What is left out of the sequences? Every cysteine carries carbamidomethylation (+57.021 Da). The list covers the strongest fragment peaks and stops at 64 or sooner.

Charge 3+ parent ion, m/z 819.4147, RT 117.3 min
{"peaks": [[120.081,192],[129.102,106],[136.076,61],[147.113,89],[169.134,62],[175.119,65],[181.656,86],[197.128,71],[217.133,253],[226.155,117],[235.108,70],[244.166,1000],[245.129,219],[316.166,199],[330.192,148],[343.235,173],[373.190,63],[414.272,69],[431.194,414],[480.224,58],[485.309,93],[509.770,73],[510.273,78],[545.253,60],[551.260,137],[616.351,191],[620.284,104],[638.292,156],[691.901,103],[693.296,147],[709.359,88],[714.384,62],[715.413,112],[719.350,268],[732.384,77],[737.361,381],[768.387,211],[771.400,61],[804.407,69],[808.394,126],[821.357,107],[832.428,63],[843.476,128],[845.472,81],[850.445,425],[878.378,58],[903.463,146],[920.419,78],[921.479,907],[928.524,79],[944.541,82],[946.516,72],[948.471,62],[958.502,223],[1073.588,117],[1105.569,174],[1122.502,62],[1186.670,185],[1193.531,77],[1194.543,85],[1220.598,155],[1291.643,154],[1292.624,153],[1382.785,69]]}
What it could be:
- LDHNASVLAPFADFDQVMAAVPK | near certain, 99%
PTMs: none
Theoretical neutral mass: 2455.2206 Da
Matched intensity: 75%
Bonds covered: 19 of 22
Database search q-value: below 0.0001
Observed mass: 2455.222 Da
Stretches of unproven order: L1-N4
Assignments: imm F (120.08), y1-H2O (129.10), y1 (147.11), int VP-CO (169.13), int VP (197.13), int PF-CO (217.13), y2-H2O (226.16), y2 (244.17), int PF (245.13), int APF (316.17), y3 (343.24), int VMAA (373.19), y4 (414.27), int PFAD (431.19), b4 (480.22), y5 (485.31), b10 2+ (509.77), b10 2+ isotope (510.27), b5 (551.26), y6 (616.35), b6-H2O (620.28), b6 (638.29), a7 (709.36), y7 (715.41), b7-H2O (719.35), b7 (737.36), y14 2+ (768.39), b8-H2O (832.43), y8 (843.48), b8 (850.45), b9-H2O (903.46), b9 (921.48), y9 (958.50), y10 (1105.57), y11 (1220.60), y12 (1291.64)

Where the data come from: Organism of origin: Mycobacterium tuberculosis H37Rv. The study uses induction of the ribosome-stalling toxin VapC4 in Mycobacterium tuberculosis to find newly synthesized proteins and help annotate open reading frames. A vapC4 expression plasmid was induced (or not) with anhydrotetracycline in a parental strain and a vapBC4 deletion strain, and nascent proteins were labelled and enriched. Cleavage enzyme: trypsin. Spectrometer: Orbitrap Eclipse.